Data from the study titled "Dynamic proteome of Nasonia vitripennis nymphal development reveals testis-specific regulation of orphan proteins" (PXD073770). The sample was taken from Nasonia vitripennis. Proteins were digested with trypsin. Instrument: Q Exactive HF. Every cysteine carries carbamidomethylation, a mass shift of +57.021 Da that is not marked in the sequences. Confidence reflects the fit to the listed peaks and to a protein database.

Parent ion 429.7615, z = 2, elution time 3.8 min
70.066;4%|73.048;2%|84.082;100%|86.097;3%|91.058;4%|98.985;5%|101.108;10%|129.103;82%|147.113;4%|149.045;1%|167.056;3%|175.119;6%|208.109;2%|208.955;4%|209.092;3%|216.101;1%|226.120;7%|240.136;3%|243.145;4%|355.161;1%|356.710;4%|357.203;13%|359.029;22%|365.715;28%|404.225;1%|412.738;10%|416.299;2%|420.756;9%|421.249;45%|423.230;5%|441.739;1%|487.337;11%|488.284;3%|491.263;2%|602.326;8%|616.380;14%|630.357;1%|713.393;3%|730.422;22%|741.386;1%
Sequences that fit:
1. KNEALRK, near certain, 99%
Formula: C36H67N13O11; Calculated mass: 857.5083 Da; Intensity explained: 79%; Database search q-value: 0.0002; Species: Nasonia vitripennis; Precursor neutral mass: 857.508 Da; Residues whose order the peaks leave open: L5-R6
Assigned peaks:
70.066;4% (?)|73.048;2% (?)|84.082;100% (immonium K-NH3)|86.097;3% (immonium L/I)|91.058;4% (?)|98.985;5% (?)|101.108;10% (a1)|129.103;82% (y1-H2O)|147.113;4% (y1)|149.045;1% (?)|167.056;3% (?)|175.119;6% (?)|208.109;2% (?)|208.955;4% (?)|209.092;3% (?)|216.101;1% (?)|226.120;7% (b2-NH3)|240.136;3% (?)|243.145;4% (b2)|355.161;1% (b3-NH3)|356.710;4% (b6^2)|357.203;13% (y6-NH3^2)|359.029;22% (?)|365.715;28% (y6^2)|404.225;1% (?)|412.738;10% (?)|416.299;2% (y3)|420.756;9% (precursor-H2O^2)|421.249;45% (precursor-NH3^2)|423.230;5% (?)|441.739;1% (?)|487.337;11% (y4)|488.284;3% (?)|491.263;2% (?)|602.326;8% (?)|616.380;14% (y5)|630.357;1% (?)|713.393;3% (y6-NH3)|730.422;22% (y6)|741.386;1% (?)